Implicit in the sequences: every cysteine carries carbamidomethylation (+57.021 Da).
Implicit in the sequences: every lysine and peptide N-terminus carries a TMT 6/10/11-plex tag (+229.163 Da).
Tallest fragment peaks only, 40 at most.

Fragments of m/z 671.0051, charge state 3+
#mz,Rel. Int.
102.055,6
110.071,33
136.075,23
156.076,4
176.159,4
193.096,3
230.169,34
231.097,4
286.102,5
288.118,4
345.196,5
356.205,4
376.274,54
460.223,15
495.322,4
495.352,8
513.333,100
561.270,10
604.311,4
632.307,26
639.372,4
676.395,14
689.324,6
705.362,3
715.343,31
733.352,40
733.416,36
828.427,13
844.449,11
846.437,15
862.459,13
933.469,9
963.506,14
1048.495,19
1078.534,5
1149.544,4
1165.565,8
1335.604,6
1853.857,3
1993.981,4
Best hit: DDTATLSDTEGYHK
Reliability: firm, 99%
Other candidates: nothing close
Formula: C80[13C]8H137N19[15N]2O32; Calculated mass: 2009.9948 Da; Explained intensity: 92%; Bond coverage: 13 of 13; Species: Nematostella vectensis; Residues the ladder does not order: none
Peak annotations:
m/z 102.055: immonium E
m/z 110.071: immonium H
m/z 136.075: immonium Y
m/z 230.169: whole tag
m/z 231.097: internal TE
m/z 288.118: internal DTA
m/z 345.196: b1+
m/z 376.274: y1+
m/z 460.223: b2+
m/z 495.322: y2-H2O+
m/z 513.333: y2+
m/z 561.270: b3+
m/z 604.311: a4+
m/z 632.307: b4+
m/z 676.395: y3+
m/z 705.362: a5+
m/z 715.343: b5-H2O+
m/z 733.352: b5+
m/z 733.416: y4+
m/z 828.427: b6-H2O+
m/z 844.449: y5-H2O+
m/z 846.437: b6+
m/z 862.459: y5+
m/z 933.469: b7+
m/z 963.506: y6+
m/z 1048.495: b8+
m/z 1078.534: y7+
m/z 1149.544: b9+
m/z 1165.565: y8+
m/z 1335.604: b11+

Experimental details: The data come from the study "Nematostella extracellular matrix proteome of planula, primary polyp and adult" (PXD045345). The sample material stems from Nematostella vectensis. Digestion of the proteins employed trypsin. What were the spectra measured on? Q Exactive.